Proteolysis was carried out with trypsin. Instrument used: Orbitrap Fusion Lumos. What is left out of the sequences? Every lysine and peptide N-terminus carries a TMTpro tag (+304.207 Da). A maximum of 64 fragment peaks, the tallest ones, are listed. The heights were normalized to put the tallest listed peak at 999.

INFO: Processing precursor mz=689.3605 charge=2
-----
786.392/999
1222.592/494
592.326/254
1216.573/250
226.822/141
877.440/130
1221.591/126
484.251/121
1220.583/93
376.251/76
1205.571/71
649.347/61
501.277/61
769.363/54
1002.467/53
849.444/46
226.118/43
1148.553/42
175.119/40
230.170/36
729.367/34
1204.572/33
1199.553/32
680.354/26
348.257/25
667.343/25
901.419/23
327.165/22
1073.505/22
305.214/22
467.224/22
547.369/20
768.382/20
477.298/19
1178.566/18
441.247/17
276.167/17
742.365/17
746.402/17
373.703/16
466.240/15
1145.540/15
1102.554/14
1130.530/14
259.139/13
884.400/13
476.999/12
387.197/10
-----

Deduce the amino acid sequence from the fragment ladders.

Precursor m/z 689.3605 at 2+ works out to 1376.706 Da neutral mass.

From the C-terminus, the y series, with water plus one proton (19.018) as its origin:
y1 175.119: +156.101 = R
y2 276.167: +101.048 = T
y4 501.277: +225.110 = a gap that fits P + Q (order open)
y6 729.367: +228.090 = a gap that fits M + P, or N + N (order open)
y7 786.392: +57.025 = G
y8 901.419: +115.027 = D
y9 1002.467: +101.048 = T
Between the last y ion and the whole peptide (MH+): 375.25 = A with the terminal +304.21

b series, reading in from the N-terminus, initial value a proton (1.007):
b1 376.251: +375.244 = A with the terminal +304.21
b2 477.298: +101.047 = T
b3 592.326: +115.028 = D
b4 649.347: +57.021 = G
b5 746.402: +97.055 = P
b6 877.440: +131.038 = M
b8 1102.554: +225.114 = a gap that fits P + Q (order open)
Last b -> MH+ - H2O (whole peptide): 257.15 = a gap that fits R + T (order open)

These steps get as far as ATDGPM{225.114}TR, leaving the gaps open.

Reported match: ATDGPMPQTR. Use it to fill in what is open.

PQ accounts for the 225.114 gap (calc. 225.111).
Whole peptide: calculated 1376.704 Da, measured 1376.706.

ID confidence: confident, 99%
Ions assigned: 175.119 [y1], 276.167 [y2], 501.277 [y4], 729.367 [y6], 786.392 [y7], 901.419 [y8], 1002.467 [y9], 376.251 [b1], 477.298 [b2], 592.326 [b3], 649.347 [b4], 746.402 [b5], 877.440 [b6], 1102.554 [b8], 259.139 [y2-NH3], 387.197 [y3-NH3], 484.251 [y4-NH3], 768.382 [y7-H2O], 769.363 [y7-NH3], 884.400 [y8-NH3], 348.257 [a1], 849.444 [a6], 680.354 [p-H2O^2+], 226.118 [internal PQ], 327.165 [internal PQT], 305.214 [cleaved tag]